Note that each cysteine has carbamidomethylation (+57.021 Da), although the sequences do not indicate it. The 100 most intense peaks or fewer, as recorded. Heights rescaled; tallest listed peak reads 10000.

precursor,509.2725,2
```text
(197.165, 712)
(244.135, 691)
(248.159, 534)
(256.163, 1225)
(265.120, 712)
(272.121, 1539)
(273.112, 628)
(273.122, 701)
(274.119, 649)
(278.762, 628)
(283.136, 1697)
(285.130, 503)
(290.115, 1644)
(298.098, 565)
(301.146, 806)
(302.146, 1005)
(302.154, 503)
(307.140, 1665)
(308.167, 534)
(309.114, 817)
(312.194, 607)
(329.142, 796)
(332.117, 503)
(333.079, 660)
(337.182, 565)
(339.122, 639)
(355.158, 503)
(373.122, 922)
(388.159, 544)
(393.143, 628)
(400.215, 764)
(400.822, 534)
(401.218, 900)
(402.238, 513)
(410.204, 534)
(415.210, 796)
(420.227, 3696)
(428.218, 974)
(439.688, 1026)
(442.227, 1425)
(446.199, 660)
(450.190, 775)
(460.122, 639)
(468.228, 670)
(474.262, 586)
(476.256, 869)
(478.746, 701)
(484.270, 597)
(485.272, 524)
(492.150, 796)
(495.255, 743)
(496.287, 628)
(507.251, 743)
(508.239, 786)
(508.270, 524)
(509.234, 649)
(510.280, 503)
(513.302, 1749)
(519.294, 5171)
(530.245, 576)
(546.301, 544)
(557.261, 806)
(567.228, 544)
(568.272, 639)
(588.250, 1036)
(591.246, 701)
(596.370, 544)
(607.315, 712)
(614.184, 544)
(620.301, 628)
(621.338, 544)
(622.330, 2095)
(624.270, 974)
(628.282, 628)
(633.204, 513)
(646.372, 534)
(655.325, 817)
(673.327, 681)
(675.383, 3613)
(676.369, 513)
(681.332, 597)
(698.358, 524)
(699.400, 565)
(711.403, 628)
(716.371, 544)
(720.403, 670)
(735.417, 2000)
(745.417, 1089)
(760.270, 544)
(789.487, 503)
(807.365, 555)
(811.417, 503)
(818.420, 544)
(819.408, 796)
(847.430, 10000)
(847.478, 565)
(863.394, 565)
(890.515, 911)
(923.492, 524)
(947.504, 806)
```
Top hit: AVGDGVVLCK
Assignment confidence: firm, 99%
PTMs: only the fixed ones | Monoisotopic mass: 1016.5325 Da | Bonds covered: 5 of 9 | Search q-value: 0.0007
Fragment assignments: int(GVV) at 256.163 | int(VGD) at 272.121 | y2-NH3 at 290.115 | y2 at 307.140 | int(VGDG) at 329.142 | y8-H2O^2 at 415.210 | y3 at 420.227 | y4 at 519.294 | y6 at 675.383 | b8 at 711.403 | y8 at 847.430

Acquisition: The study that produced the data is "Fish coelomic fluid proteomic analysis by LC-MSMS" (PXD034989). Proteins were digested with trypsin. Measurements were performed with timsTOF Pro as the instrument.